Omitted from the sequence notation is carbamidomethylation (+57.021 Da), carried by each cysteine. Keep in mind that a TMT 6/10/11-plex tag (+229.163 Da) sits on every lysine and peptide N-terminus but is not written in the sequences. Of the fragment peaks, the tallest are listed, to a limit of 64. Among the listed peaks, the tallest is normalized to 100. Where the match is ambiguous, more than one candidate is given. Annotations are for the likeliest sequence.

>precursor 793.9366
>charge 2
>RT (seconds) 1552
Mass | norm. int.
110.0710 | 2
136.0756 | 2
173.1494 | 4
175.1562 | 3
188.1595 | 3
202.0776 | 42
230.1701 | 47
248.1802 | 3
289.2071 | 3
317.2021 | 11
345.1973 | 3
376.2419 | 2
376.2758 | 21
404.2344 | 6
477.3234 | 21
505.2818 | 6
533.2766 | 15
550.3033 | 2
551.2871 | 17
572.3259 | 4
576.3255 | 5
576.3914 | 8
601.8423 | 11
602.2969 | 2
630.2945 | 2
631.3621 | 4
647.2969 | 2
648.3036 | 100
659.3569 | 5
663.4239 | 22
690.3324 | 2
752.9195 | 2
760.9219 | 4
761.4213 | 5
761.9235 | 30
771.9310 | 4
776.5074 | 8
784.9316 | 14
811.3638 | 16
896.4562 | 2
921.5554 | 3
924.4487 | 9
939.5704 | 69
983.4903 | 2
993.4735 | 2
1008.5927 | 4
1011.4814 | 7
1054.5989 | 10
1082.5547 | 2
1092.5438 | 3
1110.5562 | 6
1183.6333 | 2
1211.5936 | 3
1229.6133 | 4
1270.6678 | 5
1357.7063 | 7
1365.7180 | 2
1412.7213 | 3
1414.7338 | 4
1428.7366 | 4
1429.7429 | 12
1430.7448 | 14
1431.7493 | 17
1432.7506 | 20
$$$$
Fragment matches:
| m/z | ion |
|---|---|
| 376.2758 | y1 |
| 477.3234 | y2 |
| 576.3914 | y3 |
| 663.4239 | y4 |
| 776.5074 | y5 |
| 939.5704 | y6 |
| 1054.5989 | y7 |
| 1183.6333 | y8 |
| 1270.6678 | y9 |
| 317.2021 | b1 |
| 404.2344 | b2 |
| 533.2766 | b3 |
| 648.3036 | b4 |
| 811.3638 | b5 |
| 924.4487 | b6 |
| 1011.4814 | b7 |
| 1110.5562 | b8 |
| 1211.5936 | b9 |
| 921.5554 | y6-18 |
| 630.2945 | b4-18 |
| 993.4735 | b7-18 |
| 1092.5438 | b8-18 |
| 289.2071 | a1 |
| 376.2419 | a2 |
| 505.2818 | a3 |
| 896.4562 | a6 |
| 983.4903 | a7 |
| 1082.5547 | a8 |
| 784.9316 | p-18^2 |
| 136.0756 | imm Y |
| 230.1701 | tag ion |
Candidate peptides:
  SSEN(deam)YISVTK - 0.80
  SSEN(deam)YLSVTK - 0.15
The I/L forms fit the peaks equally well.

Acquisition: Sample origin: Chryseobacterium sp. P567. Recorded for this sample: strain: WX1; material: cells; time: 24 h; medium: doxycycline degradation medium. Digestion of the proteins employed trypsin. Recorded with HCD fragmentation (instrument: Orbitrap Exploris 480).